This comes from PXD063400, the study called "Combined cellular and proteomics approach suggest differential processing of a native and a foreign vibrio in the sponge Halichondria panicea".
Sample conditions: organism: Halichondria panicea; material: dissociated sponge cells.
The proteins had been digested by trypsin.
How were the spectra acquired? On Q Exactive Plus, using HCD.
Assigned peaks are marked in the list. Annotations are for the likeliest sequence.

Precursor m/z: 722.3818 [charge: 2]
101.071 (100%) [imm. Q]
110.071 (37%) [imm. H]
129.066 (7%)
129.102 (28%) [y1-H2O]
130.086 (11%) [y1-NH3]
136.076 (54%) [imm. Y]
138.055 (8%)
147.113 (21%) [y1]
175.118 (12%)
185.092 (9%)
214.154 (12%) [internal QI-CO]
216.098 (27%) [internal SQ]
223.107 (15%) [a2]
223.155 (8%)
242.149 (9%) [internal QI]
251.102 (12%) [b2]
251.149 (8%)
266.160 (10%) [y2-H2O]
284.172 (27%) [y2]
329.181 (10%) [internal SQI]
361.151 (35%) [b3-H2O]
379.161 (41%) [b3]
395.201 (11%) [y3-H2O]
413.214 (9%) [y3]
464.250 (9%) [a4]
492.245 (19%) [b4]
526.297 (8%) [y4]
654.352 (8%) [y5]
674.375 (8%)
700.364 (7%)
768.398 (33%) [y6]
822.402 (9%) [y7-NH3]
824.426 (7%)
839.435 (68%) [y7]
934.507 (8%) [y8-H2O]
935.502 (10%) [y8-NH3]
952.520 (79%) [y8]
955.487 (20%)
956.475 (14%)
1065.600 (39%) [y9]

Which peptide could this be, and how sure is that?
YSQILANQLEHK, confident

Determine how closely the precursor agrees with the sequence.
The calculated m/z equals 722.3832; accordingly, the error equals -1.9 ppm.

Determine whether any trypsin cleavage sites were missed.
There are none.

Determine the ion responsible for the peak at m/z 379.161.
At m/z 379.161 the ion is b3, which denotes the first 3 residues (YSQ), charge 1+.